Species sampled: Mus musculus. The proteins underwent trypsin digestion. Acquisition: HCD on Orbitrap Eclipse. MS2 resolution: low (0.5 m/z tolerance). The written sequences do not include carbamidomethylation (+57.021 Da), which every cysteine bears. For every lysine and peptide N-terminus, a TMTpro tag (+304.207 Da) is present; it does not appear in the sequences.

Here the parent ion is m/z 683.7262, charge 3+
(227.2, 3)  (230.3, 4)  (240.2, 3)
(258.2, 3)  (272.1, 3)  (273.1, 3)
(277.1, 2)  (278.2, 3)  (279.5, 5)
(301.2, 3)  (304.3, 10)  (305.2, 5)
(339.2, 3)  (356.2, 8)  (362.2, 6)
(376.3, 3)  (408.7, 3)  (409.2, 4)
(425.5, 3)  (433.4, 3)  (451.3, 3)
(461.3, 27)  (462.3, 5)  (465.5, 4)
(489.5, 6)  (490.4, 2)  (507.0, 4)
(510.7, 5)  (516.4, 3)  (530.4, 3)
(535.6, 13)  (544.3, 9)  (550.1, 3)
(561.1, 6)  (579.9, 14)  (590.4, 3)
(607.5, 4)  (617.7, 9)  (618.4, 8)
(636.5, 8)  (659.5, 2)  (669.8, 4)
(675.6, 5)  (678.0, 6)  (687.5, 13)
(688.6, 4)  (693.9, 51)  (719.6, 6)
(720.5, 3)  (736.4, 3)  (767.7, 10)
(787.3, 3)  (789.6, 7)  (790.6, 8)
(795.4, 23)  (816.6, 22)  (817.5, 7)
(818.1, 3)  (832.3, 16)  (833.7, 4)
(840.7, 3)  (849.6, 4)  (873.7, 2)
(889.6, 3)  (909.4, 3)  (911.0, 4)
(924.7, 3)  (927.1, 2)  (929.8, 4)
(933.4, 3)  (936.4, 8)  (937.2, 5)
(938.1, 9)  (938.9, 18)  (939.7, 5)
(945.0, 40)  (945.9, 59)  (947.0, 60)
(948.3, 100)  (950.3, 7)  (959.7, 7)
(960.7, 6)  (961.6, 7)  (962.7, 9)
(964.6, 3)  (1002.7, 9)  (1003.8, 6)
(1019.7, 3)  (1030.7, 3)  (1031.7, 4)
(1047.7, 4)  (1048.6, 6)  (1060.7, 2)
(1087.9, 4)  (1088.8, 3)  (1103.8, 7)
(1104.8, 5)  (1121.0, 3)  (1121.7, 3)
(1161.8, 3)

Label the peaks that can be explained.
304.3 y4++, 461.3 b2, 462.3 b2 iso1, 535.6 b8-H2O++, 544.3 b8++, 607.5 y4, 617.7 y10++, 687.5 b4, 688.6 b4 iso1, 736.4 y5, 795.4 y13++, 816.6 b5, 817.5 b5 iso1, 849.6 y6, 938.1 b14++, 962.7 y7, 1002.7 y8-NH3 or a7, 1019.7 y8, 1030.7 b7

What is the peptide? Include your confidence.
* GVPEELTGLLEYLRR	99%

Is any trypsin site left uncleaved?
Uncut after R14; total 1.